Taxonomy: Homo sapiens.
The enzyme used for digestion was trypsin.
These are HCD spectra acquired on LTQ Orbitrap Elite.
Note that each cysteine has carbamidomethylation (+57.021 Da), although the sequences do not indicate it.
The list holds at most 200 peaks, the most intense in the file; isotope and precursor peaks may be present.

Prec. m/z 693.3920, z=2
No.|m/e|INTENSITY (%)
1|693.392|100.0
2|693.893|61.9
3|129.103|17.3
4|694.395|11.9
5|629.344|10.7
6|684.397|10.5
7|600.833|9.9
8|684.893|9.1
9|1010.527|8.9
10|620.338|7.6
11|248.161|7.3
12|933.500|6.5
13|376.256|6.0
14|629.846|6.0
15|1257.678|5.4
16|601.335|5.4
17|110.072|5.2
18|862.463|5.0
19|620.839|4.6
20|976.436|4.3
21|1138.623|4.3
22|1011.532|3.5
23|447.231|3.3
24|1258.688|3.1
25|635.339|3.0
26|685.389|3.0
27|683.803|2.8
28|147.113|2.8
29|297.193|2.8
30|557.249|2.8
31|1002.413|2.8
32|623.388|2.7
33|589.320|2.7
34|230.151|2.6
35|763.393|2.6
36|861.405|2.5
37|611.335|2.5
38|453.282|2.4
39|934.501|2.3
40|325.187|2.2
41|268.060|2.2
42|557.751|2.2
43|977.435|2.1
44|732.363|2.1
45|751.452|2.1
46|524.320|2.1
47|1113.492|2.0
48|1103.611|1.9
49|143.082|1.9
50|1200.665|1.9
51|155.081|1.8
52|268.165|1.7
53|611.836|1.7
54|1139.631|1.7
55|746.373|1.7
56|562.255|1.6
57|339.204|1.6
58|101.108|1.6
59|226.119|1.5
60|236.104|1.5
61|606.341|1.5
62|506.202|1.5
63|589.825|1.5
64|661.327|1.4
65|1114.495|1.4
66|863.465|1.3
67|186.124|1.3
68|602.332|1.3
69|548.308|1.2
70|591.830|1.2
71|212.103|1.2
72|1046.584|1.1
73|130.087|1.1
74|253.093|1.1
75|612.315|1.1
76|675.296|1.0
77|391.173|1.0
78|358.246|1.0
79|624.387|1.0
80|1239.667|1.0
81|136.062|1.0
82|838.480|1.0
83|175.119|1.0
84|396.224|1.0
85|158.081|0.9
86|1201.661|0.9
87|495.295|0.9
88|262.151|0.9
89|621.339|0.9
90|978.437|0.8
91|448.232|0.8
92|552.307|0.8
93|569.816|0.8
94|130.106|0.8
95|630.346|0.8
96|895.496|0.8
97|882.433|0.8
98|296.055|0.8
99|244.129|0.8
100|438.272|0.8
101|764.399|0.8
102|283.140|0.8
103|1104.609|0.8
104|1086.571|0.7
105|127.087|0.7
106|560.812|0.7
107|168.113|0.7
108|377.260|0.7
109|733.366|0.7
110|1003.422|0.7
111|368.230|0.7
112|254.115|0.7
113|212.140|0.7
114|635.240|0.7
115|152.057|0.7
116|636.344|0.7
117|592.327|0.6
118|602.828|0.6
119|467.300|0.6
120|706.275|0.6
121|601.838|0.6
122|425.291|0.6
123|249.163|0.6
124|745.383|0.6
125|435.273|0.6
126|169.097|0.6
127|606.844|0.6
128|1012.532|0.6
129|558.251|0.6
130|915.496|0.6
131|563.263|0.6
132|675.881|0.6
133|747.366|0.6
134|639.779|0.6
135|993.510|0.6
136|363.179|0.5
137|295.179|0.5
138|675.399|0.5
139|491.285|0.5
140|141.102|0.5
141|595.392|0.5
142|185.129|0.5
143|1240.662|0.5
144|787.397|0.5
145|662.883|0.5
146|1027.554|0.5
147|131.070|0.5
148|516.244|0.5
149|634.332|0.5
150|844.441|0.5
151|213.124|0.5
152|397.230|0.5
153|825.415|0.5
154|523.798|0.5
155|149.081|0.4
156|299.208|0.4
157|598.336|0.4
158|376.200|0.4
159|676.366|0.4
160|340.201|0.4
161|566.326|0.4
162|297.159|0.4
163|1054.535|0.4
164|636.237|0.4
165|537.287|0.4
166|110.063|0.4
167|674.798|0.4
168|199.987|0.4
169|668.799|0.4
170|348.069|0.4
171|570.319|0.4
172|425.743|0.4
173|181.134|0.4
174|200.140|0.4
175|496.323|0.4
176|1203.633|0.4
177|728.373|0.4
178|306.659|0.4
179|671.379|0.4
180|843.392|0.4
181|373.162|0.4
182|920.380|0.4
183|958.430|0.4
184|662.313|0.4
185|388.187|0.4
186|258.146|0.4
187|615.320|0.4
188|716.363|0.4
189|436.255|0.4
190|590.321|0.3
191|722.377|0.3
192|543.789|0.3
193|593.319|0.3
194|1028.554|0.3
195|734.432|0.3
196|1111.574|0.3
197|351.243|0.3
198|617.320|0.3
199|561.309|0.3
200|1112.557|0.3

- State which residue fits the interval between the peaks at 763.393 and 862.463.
  The residue matching the gap of 99.070 is valine (V), residue mass 99.068.

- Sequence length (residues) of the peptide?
  The peptide is 14 residues long.

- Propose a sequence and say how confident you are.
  {"KGPGLAVQSGDKTK": 0.99}

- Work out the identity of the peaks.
  147.11 y1 | 248.16 y2 | 376.26 y3 | 491.29 y4 | 548.31 y5 | 635.34 y6 | 763.39 y7 | 862.46 y8 | 933.50 y9 | 1046.58 y10 | 523.80 y10++ | 1103.61 y11 | 552.31 y11++ | 1200.67 y12 | 600.83 y12++ | 1257.68 y13 | 629.34 y13++ | 186.12 b2 | 340.20 b4 | 453.28 b5 | 524.32 b6 | 623.39 b7 | 751.45 b8 | 838.48 b9 | 895.50 b10 | 1010.53 b11 | 1138.62 b12 | 569.82 b12++ | 1239.67 b13 | 620.34 b13++ | 129.10 y1-H2O | 130.09 y1-NH3 | 230.15 y2-H2O | 358.25 y3-H2O | 617.32 y6-H2O | 745.38 y7-H2O | 746.37 y7-NH3 | 915.50 y9-H2O | 1086.57 y11-NH3 | 543.79 y11-NH3++ | 591.83 y12-H2O++ | 168.11 b2-H2O | 169.10 b2-NH3 | 435.27 b5-H2O | 436.26 b5-NH3 | 560.81 b12-H2O++ | 611.34 b13-H2O++ | 101.11 a1 | 425.29 a5 | 496.32 a6 | 595.39 a7 | 693.39 p++ | 127.09 int(GP-CO) | 155.08 int(GP) | 185.13 int(LA) | 212.10 int(GPG) | 244.13 int(DK) | 268.17 int(PGL) | 325.19 int(GPGL) | 339.20 int(PGLA) | 438.27 int(PGLAV) | 130.11 y1-H2O isotope | 249.16 y2 isotope | 377.26 y3 isotope | 561.31 b12-H2O++ isotope | 570.32 b12++ isotope | 592.33 y12-H2O++ isotope | 601.34 y12++ isotope | 601.84 y12++ 2nd isotope | 611.84 b13-H2O++ isotope | 620.84 b13++ isotope | 621.34 b13++ 2nd isotope | 624.39 b7 isotope | 629.85 y13++ isotope | 630.35 y13++ 2nd isotope | 636.34 y6 isotope | 693.89 p++ isotope | 694.40 p++ 2nd isotope | 764.40 y7 isotope | 863.47 y8 isotope | 934.50 y9 isotope | 1011.53 b11 isotope | 1012.53 b11 2nd isotope | 1104.61 y11 isotope | 1139.63 b12 isotope | 1201.66 y12 isotope | 1240.66 b13 isotope | 1258.69 y13 isotope

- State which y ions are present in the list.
  y1, y2, y3, y4, y5, y6, y7, y8, y9, y10, y11, y12 and y13.

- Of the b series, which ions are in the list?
  b2, b4, b5, b6, b7, b8, b9, b10, b11, b12 and b13.

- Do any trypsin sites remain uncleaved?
  Number missed: 2, directly after K1 and K12.